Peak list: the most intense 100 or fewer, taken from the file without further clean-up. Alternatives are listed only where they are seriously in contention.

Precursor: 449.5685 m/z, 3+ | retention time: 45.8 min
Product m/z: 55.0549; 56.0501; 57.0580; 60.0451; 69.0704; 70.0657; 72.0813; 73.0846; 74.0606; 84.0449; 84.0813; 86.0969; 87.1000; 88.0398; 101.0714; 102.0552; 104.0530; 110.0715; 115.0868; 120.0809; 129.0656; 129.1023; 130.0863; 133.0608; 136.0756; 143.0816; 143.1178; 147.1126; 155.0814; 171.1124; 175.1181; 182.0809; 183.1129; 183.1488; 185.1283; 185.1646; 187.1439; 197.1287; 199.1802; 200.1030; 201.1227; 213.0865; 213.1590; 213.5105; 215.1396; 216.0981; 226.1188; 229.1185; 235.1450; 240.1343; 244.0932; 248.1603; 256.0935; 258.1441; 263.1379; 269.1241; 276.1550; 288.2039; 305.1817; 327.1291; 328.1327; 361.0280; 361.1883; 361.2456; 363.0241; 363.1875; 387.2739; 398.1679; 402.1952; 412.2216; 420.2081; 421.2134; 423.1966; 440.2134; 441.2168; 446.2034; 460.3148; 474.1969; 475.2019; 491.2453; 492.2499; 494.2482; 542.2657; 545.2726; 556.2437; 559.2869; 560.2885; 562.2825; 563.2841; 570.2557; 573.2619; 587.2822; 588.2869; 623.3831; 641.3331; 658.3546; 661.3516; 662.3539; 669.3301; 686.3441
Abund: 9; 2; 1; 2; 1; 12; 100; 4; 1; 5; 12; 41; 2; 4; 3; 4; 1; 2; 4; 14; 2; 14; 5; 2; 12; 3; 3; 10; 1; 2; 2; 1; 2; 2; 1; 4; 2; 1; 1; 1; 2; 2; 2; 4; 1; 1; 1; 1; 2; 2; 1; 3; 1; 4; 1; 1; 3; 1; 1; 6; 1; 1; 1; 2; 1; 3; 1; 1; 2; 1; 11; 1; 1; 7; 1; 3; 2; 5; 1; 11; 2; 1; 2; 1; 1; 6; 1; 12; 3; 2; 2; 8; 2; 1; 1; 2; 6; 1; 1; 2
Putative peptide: LPDNFVVAAGSEK - 0.99
Modifications: none
Calculated mass: 1345.6878 Da
Matched intensity: 80%
Source protein: GMP synthase [glutamine-hydrolyzing] (guaA, A0ABN9YSB5)
Neutral mass: 1345.684 Da
Order not fixed by the main ion series: L1-N4
Fragment assignments:
60.0451 imm(S)
70.0657 imm(P)
72.0813 imm(V)
73.0846 imm(V) iso1
74.0606 y1²⁺
84.0449 imm(E-H2O)
84.0813 imm(K-NH3)
86.0969 imm(L/I)
87.1000 imm(L/I) iso1
88.0398 imm(D)
101.0714 AG-CO internal
102.0552 imm(E)
115.0868 AA-CO internal
120.0809 imm(F)
129.0656 AG internal
129.1023 y1-H2O
130.0863 y1-NH3
143.0816 AA internal
143.1178 VA-CO internal
147.1126 y1
171.1124 VA internal
183.1488 a2
200.1030 AAG internal
213.0865 PD internal
216.0981 AGS internal
258.1441 y2-H2O
276.1550 y2
327.1291 PDN internal
328.1327 PDN internal iso1
361.1883 NFV internal
363.1875 y3
402.1952 y4-H2O
412.2216 a4
420.2081 y4
421.2134 y4 iso1
440.2134 b4
441.2168 b4 iso1
474.1969 PDNF internal
475.2019 PDNF internal iso1
491.2453 y5
492.2499 y5 iso1
559.2869 a5
560.2885 a5 iso1
562.2825 y6
563.2841 y6 iso1
570.2557 b5-NH3
573.2619 PDNFV internal
587.2822 b5
588.2869 b5 iso1
658.3546 a6
661.3516 y7
662.3539 y7 iso1
669.3301 b6-NH3
686.3441 b6

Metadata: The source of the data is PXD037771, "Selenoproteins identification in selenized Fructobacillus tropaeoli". Derived from Fructobacillus tropaeoli. Experimental condition: strain: CRL 2034; material: cell-free extract; medium: MRSf; time: 24 h growth; extract: size-exclusion chromatography selenium peak fraction, trypsin digest. The digestion used trypsin. Instrument and fragmentation method: Q Exactive HF, HCD.